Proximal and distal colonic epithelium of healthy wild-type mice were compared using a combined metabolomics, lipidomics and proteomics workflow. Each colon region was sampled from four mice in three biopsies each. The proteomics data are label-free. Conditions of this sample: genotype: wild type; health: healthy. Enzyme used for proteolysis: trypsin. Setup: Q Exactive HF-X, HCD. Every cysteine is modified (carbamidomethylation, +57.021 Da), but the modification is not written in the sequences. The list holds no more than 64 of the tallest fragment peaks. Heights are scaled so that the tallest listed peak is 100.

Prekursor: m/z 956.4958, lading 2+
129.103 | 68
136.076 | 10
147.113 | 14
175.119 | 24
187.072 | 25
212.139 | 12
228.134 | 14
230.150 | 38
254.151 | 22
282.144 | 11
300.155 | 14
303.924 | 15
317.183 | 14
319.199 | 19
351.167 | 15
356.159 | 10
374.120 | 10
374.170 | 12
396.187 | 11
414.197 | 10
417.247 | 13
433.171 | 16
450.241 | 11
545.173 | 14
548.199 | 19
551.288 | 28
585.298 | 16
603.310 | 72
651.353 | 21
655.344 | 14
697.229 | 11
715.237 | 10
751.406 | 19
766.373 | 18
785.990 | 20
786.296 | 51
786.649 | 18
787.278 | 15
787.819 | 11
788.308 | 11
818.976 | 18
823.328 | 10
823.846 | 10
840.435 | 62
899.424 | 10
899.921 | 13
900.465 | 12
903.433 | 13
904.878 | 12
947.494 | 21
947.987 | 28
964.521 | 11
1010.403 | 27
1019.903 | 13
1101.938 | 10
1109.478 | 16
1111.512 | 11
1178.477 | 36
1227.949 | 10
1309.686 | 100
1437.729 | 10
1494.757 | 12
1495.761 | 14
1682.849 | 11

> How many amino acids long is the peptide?
Peptide length = 19 residues.

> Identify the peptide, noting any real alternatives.
TKSTGGAPTFNVTVTMTAK
Probability correct: 99%

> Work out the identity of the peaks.
  1309.686 y12
  603.310 b7
  129.103 y1-H2O
  230.150 b2
  551.288 y5
  947.987 p-NH3^2
  947.494 p-H2O^2
  319.199 y3
  751.406 y7
  585.298 b7-H2O
  147.113 y1
  317.183 b3
  655.344 y12^2
  300.155 b3-NH3
  1495.761 y15+i
  212.139 b2-H2O
  1494.757 y15
  964.521 y9
  450.241 y4
  1682.849 y17
  1437.729 y14

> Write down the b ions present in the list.
b2, b3 and b7.

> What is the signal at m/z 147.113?
Ion y1 is the peak at m/z 147.113: the last residue (K), charge 1+.

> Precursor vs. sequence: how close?
By calculation the m/z is 956.4959, which means an error of -0.1 ppm.

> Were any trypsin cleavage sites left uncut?
The sequence shows 1: after K2.